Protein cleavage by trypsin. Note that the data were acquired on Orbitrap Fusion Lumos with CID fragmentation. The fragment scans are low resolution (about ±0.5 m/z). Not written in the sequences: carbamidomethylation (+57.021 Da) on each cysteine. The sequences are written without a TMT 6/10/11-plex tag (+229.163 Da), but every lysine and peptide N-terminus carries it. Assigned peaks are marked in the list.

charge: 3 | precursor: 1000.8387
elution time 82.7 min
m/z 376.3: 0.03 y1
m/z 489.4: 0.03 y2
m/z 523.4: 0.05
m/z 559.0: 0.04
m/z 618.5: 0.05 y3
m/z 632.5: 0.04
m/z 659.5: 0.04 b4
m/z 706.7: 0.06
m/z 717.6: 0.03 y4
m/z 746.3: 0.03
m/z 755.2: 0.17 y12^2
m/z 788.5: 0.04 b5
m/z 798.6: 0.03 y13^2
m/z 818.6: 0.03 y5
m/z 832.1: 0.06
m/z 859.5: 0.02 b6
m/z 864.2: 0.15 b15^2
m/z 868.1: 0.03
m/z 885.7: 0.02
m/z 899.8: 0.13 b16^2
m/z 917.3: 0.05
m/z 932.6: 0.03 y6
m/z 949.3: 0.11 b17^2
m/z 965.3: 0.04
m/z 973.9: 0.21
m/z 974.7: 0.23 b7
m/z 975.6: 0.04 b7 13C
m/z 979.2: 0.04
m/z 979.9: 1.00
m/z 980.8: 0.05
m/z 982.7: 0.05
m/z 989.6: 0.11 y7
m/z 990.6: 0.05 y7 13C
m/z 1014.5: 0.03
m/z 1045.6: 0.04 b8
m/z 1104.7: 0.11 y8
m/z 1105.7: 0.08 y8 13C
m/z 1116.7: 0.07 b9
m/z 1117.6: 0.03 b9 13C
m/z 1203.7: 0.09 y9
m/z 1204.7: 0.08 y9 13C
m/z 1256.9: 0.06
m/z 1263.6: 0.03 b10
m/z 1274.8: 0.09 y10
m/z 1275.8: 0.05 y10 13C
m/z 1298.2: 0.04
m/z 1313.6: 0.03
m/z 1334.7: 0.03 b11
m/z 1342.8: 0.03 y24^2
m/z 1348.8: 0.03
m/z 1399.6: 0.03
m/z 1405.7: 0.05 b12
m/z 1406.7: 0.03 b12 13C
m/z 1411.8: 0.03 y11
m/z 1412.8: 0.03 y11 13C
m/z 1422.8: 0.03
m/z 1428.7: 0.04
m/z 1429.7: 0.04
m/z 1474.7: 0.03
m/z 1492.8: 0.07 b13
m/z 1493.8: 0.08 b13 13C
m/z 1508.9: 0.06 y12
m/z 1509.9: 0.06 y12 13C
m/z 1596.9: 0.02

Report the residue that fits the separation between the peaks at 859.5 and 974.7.
The separation is 115.2, consistent with aspartate (D) at residue mass 115.0.

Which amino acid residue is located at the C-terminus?
Lysine (K).

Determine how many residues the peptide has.
A total of 25 residues.

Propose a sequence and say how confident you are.
SNVEEADAAM[Oxidation]AASPHAVDGNTVELK - 99%

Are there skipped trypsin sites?
It has none.